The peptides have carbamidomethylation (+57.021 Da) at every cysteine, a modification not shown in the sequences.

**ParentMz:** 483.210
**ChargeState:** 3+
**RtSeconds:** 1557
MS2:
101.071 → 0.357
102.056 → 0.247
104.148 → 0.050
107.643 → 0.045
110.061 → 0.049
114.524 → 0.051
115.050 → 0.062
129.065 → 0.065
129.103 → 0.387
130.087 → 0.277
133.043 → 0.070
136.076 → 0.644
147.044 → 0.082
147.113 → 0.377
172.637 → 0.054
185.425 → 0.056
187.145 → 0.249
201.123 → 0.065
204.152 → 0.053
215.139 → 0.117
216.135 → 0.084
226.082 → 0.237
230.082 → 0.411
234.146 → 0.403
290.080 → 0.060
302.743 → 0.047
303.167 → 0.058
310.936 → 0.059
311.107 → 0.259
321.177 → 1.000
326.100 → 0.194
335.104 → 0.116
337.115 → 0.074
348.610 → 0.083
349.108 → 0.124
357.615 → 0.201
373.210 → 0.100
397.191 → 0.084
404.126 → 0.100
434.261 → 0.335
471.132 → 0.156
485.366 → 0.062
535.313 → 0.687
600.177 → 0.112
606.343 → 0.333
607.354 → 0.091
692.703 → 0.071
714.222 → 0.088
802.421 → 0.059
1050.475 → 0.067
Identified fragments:
imm(Q) 101.071
imm(E) 102.056
y(1)-H2O 129.103
y(1)-NH3 130.087
imm(C(cam)) 133.043
imm(Y) 136.076
y(1) 147.113
internal TI-CO 187.145
internal IS 201.123
internal TI 215.139
y(2)-H2O 216.135
y(2) 234.146
internal CE 290.080
y(3)-H2O 303.167
b(2) 311.107
y(3) 321.177
internal ATIS 373.210
internal CEN 404.126
y(4) 434.261
b(3) 471.132
y(5) 535.313
b(4) 600.177
y(6) 606.343
b(5) 714.222
Rank 1: YM[Oxidation]CENQATISSK, probability 0.99
Modified residues: oxidation on M2; Calculated mass: 1446.6119 Da; Backbone bonds with an ion: 10 of 11; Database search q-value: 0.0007; Protein: Albumin (Alb, P07724); Protein positions: 287-298; Taxon: Mus musculus; Neutral mass: 1446.608 Da; Order not shown by the fragments: Y1-M2

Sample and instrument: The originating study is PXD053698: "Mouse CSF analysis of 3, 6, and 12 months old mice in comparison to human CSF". Species listed for the study: Homo sapiens and Mus musculus. The sample: material: cerebrospinal fluid. Proteins were subjected to digestion with trypsin. Which instrument and fragmentation? Q Exactive and HCD.